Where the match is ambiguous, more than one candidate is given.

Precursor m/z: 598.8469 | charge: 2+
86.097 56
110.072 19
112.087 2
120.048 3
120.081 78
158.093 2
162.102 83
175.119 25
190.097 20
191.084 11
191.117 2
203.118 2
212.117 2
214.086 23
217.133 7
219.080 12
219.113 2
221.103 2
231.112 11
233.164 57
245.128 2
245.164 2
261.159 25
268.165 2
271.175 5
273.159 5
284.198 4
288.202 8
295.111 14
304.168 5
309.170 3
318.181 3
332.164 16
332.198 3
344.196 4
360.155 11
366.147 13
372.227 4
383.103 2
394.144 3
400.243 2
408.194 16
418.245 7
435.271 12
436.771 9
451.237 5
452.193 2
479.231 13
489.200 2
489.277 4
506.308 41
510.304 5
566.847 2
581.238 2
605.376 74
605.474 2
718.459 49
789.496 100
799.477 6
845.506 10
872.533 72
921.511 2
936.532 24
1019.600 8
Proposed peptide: LFM(+15.99)ALVAFLR
Match confidence: 99%
Matched intensity: 75%
Cleavages seen: 8 of 9
Measured neutral mass: 1195.679 Da
Marked peaks: L/I immonium 86.097; R-NH3 immonium 112.087; F immonium 120.081; y1-NH3 158.093; y1 175.119; M(+15.99)A-CO internal 191.084; AF-CO internal 191.117; M(+15.99)A internal 219.080; AF internal 219.113; a2 233.164; b2 261.159; y2-NH3 271.175; ALV internal 284.198; y2 288.202; FM(+15.99) internal 295.111; VAF internal 318.181; M(+15.99)AL internal 332.164; AFL internal 332.198; b3-CH4SO 344.196; FM(+15.99)A internal 366.147; b3 408.194; y3-NH3 418.245; y3 435.271; a4 451.237; b4 479.231; y4-NH3 489.277; y4 506.308; parent-CH4SO^2 566.847; y5 605.376; y6 718.459; y7 789.496; y8-CH4SO 872.533; y8 936.532; y9-CH4SO 1019.600

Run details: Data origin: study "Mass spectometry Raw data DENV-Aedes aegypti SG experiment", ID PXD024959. The study covers Aedes aegypti and Dengue virus. Protease used: trypsin.